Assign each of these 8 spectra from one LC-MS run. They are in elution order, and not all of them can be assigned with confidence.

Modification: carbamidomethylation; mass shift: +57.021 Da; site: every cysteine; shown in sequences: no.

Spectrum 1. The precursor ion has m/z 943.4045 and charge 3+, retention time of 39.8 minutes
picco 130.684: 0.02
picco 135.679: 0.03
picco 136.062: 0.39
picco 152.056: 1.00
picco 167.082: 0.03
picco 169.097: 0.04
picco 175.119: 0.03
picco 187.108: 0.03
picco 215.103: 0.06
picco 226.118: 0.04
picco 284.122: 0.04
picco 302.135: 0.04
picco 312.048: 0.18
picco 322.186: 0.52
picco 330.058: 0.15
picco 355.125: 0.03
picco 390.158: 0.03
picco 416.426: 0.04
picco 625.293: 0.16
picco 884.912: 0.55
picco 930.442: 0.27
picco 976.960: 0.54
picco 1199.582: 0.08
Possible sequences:
  VDSSTNSSPSPQQSESLS[Phospho]PAHTSDFR, 70%
  VDSSTNSSPSPQQSES[Phospho]LSPAHTSDFR, 15%
Protein: B-cell CLL/lymphoma 7 protein family member B (BCL7B, Q9BQE9) | Location: 105-130 | Species: Homo sapiens
Matched peaks (best match): 169.097 int PA, 175.119 y1, 187.108 a2, 215.103 b2, 226.118 int PQ, 284.122 b3-H2O, 302.135 b3, 322.186 y2, 625.293 y5, 884.912 y16-H3PO4++, 930.442 y8, 976.960 y18-H3PO4++, 1199.582 y11-H3PO4

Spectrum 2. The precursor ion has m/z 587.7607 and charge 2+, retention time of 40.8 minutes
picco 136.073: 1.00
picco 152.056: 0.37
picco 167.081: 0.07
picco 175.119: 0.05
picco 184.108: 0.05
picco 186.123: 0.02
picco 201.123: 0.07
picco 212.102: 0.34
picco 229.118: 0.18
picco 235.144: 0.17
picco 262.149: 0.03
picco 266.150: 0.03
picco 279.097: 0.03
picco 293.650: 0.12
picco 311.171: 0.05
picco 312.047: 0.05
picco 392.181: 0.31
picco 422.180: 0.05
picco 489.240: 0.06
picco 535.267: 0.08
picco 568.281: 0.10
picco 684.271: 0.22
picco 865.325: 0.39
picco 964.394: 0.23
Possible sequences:
  LDYVPS[Phospho]SASR, 65%
  LDYVPSS[Phospho]ASR, 25%
  LDYVPSSAS[Phospho]R, 10%
Protein: Protein FAM83H (FAM83H, Q6ZRV2) | Location: 508-517 | Species: Homo sapiens
Matched peaks (best match): 136.073 imm(Y), 175.119 y1, 201.123 a2, 229.118 b2, 262.149 y2, 279.097 int DY, 293.650 y6-H3PO4++, 392.181 b3, 489.240 y5-H3PO4, 684.271 y6

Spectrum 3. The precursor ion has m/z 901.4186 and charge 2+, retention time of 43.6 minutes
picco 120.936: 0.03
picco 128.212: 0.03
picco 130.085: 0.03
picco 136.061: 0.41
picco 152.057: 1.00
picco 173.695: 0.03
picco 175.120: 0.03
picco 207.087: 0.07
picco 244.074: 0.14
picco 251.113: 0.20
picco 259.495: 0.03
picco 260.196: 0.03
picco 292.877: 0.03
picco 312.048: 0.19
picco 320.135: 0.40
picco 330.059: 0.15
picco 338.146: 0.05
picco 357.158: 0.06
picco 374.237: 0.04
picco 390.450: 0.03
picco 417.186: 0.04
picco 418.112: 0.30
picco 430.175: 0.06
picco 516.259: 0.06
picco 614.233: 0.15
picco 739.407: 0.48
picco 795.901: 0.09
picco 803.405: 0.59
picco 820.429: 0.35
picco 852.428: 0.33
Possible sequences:
  [Acetyl]-AHS[Phospho]PVQSGLPGM[Oxidation]QNLK, 98%
PTMs: acetylation on the N-terminus, phosphorylation on S3 and oxidation on M12 | Error: -0.2 ppm | Protein: Isoform A of Serine/threonine-protein kinase 24 (STK24, Q9Y6E0-2) | Location: 2-17 | Species: Homo sapiens
Matched peaks: 130.085 y1-NH3, 251.113 b2, 260.196 y2, 320.135 b3-H3PO4, 374.237 y3, 417.186 b4-H3PO4, 418.112 b3, 430.175 int PGM[Oxidation]Q, 516.259 b5-H3PO4, 614.233 b5, 739.407 y7-CH4SO, 795.901 y15-H3PO4++, 803.405 y7, 852.428 p-H3PO4++

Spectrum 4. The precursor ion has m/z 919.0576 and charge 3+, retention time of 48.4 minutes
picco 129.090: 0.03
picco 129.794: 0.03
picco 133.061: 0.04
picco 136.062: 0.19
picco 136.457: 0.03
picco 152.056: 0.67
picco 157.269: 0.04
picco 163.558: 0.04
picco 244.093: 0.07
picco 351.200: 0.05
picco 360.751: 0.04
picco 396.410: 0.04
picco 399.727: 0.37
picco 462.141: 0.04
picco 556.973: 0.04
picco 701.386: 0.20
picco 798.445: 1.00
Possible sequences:
  DQPDGSSLS[Phospho]PAQS[Phospho]PSQSQPPAASSLR, 15%
  DQPDGSSLS[Phospho]PAQSPSQS[Phospho]QPPAASSLR, 10%
  DQPDGSSLS[Phospho]PAQSPS[Phospho]QSQPPAASSLR, 5%
  DQPDGSSLSPAQS[Phospho]PSQS[Phospho]QPPAASSLR, 5%
Matched peaks (best match): 244.093 b2, 351.200 y7++, 399.727 y8++, 701.386 y7, 798.445 y8

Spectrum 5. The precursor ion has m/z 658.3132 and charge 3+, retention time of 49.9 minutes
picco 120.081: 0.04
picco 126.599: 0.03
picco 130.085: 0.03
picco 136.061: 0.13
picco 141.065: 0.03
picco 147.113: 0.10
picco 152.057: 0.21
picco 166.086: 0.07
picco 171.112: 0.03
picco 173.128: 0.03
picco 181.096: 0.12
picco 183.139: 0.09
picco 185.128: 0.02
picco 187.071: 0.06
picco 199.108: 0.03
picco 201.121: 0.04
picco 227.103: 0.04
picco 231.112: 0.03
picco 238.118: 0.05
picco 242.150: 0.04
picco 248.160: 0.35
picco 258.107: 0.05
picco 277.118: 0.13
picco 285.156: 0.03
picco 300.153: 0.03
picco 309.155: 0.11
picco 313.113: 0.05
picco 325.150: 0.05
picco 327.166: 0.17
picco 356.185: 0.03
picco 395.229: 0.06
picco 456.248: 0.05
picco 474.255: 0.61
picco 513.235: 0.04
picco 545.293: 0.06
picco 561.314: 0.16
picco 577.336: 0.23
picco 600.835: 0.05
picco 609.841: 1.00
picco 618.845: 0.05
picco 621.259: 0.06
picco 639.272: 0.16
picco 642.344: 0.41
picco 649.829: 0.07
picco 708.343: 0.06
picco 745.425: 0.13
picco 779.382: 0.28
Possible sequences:
  ADSGPTQPPLSLS[Phospho]PAPETK, 90%
  ADSGPTQPPLS[Phospho]LSPAPETK, 5%
PTMs: phosphorylation on S13 | Error: -0.6 ppm | Protein: Protein transport protein Sec16A (SEC16A, O15027) | Location: 2071-2089 | Species: Homo sapiens
Matched peaks (best match): 130.085 y1-NH3, 147.113 y1, 171.112 int PT-CO, 173.128 int LS-CO, 181.096 int PT-H2O, 187.071 b2, 199.108 int PT, 201.121 int LS, 227.103 int PE, 248.160 y2, 309.155 int PTQ-H2O, 313.113 b4-H2O, 327.166 int PTQ, 356.185 y7-H3PO4++, 395.229 int PPLS, 456.248 y4-H2O, 474.255 y4, 545.293 y5, 561.314 y11-H3PO4++, 609.841 y12-H3PO4++, 639.272 b7-H2O, 642.344 y6, 649.829 y12-H2O++

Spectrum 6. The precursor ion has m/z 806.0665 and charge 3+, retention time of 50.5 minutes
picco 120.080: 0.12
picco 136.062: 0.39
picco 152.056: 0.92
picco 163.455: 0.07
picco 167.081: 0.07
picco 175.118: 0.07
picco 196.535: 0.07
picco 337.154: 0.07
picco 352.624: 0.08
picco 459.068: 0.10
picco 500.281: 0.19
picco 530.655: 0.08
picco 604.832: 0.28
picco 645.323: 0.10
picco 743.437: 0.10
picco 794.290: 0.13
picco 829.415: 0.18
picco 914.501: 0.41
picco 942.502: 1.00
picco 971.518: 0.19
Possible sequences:
  SRQELASGLPS[Phospho]PAATQELPVER, 60%
Matched peaks: 175.118 y1, 500.281 y4, 829.415 b8, 914.501 a9, 942.502 b9, 971.518 y8

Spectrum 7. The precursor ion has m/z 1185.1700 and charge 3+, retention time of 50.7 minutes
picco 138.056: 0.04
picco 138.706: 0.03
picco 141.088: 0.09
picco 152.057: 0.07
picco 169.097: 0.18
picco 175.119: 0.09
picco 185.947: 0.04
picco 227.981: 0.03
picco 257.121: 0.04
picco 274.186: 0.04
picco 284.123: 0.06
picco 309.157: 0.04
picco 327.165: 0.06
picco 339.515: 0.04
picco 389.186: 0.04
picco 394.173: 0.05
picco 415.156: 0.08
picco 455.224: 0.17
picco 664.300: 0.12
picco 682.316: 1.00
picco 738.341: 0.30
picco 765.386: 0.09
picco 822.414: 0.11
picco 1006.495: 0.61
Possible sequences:
  GGQGDPAVPTQQPADPST[Phospho]PEQQNS[Phospho]PSGSEQFVR, 50%
  GGQGDPAVPTQQPADPS[Phospho]TPEQQNS[Phospho]PSGSEQFVR, 25%
  GGQGDPAVPT[Phospho]QQPADPSTPEQQNS[Phospho]PSGSEQFVR, 10%
Protein: Zinc finger protein 185 (ZNF185, O15231) | Location: 496-528 | Species: Homo sapiens
Matched peaks (best match): 169.097 int PA, 175.119 y1, 274.186 y2, 284.123 int DPA, 309.157 int PTQ-H2O, 327.165 int PTQ, 415.156 b5, 455.224 y8++, 664.300 b8-H2O, 682.316 b8, 765.386 y6, 822.414 y7, 1006.495 y9

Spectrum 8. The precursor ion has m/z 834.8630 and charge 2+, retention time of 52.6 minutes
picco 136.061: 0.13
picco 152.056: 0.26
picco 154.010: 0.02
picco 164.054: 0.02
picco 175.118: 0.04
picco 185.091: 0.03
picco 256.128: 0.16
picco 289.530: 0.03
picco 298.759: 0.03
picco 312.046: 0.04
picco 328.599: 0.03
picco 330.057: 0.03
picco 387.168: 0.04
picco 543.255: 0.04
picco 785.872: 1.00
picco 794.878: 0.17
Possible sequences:
  [Acetyl]-AAAMVPGRSES[Phospho]WER, 45%
  [Acetyl]-AAAMVPGRS[Phospho]ESWER, 45%
Protein: 5-hydroxymethyl-dUMP N-hydrolase (DNPH1, O43598) | Location: 2-15 | Species: Homo sapiens
Matched peaks (best match): 175.118 y1, 185.091 b2, 256.128 b3, 387.168 b4, 543.255 y9-H3PO4++, 785.872 p-H3PO4++

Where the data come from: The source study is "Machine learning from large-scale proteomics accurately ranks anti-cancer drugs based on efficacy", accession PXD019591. Sample origin: Homo sapiens. Sample conditions: material: cancer cell line. The peptides come from proteins digested with trypsin. The instrument used was Q Exactive Plus.